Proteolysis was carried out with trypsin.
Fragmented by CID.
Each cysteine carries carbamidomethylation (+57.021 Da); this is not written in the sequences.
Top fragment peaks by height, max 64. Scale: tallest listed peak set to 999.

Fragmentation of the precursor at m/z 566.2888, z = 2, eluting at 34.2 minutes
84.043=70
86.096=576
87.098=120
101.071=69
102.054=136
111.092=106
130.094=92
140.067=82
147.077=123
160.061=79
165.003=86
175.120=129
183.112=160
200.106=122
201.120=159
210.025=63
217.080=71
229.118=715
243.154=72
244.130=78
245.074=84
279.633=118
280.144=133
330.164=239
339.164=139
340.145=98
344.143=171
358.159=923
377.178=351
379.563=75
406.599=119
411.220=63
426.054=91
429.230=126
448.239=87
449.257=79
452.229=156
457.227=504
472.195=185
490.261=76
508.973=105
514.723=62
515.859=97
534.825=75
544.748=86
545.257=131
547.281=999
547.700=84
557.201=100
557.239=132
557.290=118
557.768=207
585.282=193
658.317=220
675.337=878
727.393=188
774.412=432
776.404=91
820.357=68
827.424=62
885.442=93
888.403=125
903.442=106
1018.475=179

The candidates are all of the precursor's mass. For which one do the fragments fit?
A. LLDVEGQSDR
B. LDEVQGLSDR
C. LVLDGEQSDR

B. Matches among the b and y ions: 3 for A, 13 for B and 3 for C.

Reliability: almost certain, 99%
Peak labels: 547.281 [y5], 358.159 [b3], 675.337 [y6], 229.118 [b2], 86.096 [immonium L/I], 457.227 [b4], 774.412 [y7], 377.178 [y3], 330.164 [a3], 658.317 [y6-NH3], 557.768 [prec-NH3++], 585.282 [b5], 1018.475 [y9], 344.143 [int(DEV)], 201.120 [a2], 452.229 [y8++], 102.054 [immonium E], 175.120 [y1], 429.230 [a4], 87.098 [immonium L/I iso1], 557.290 [a5], 903.442 [y8], 340.145 [b3-H2O], 885.442 [y8-H2O], 245.074 [int(DE)], 490.261 [y4], 217.080 [int(DE-CO)], 84.043 [immonium E-H2O], 101.071 [immonium Q]